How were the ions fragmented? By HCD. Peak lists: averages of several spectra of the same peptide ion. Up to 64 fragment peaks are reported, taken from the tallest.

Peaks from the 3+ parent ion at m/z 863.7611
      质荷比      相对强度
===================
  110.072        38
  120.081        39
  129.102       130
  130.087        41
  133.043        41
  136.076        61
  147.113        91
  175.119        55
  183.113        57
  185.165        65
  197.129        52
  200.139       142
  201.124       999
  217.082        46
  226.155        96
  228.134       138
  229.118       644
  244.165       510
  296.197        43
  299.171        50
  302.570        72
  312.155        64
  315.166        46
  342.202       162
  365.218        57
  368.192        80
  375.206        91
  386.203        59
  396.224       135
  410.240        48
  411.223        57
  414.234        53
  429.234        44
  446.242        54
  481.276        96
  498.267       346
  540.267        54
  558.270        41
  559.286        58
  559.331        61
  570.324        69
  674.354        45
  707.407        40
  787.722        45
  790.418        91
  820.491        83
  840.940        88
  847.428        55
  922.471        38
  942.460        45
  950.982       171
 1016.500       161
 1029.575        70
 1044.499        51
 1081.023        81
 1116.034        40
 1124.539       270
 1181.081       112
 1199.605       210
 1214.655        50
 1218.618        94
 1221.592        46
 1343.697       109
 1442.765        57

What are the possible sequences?
DILSEMGYTHVENAGGLKDIAMPK
Probability: 99%

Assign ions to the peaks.
201.124 -> a2; 229.118 -> b2; 244.165 -> y2; 1124.539 -> y21++; 950.982 -> y18++; 342.202 -> b3; 1016.500 -> y19++; 228.134 -> int GGL; 129.102 -> y1-H2O; 1181.081 -> y22++; 1343.697 -> y13; 226.155 -> y2-H2O; 147.113 -> y1; 375.206 -> y3; 790.418 -> y15++; 840.940 -> y16++; 1081.023 -> y20++; 1029.575 -> y10; 136.076 -> imm(Y); 559.331 -> y5; 411.223 -> b4-H2O; 1442.765 -> y14; 446.242 -> y4; 540.267 -> b5-H2O; 414.234 -> int GLKD; 1214.655 -> y12; 299.171 -> int AGGL; 217.082 -> int SE; 674.354 -> y6; 787.722 -> y22+++; 942.460 -> y18-NH3++; 429.234 -> b4; 130.087 -> y1-NH3; 1116.034 -> y21-NH3++; 110.072 -> imm(H); 922.471 -> y17++